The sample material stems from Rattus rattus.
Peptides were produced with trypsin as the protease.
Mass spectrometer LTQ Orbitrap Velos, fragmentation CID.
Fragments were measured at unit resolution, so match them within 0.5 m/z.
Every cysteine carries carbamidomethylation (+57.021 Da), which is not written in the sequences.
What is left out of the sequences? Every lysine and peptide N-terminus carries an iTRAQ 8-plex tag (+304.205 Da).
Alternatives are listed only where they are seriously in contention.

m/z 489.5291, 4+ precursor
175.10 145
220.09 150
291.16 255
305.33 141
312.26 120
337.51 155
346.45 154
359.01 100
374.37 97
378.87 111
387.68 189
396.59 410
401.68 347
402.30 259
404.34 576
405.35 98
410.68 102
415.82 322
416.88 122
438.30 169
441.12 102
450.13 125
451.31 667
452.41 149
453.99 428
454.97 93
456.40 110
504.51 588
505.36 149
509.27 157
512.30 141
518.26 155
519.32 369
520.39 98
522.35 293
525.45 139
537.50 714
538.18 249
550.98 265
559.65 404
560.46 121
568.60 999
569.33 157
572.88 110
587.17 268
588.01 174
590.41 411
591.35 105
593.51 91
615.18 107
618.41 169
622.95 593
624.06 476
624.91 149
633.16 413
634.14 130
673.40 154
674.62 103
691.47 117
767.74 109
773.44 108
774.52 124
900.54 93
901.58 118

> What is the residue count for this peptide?
12 amino acid residues.

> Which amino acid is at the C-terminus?
R (arginine).

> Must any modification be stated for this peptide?
Modifications to report: none.

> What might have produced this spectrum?
VDATEQTDLAKR [99%]

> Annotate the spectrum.
mz,ion
175.10,y1
396.59,y4++
453.99,y5++
504.51,y6++
568.60,y7++
633.16,y8++
404.34,b1
519.32,b2
590.41,b3
691.47,b4
525.45,b7++
774.52,y4-NH3
673.40,b4-H2O
405.35,b1 iso1
520.39,b2 iso1
591.35,b3 iso1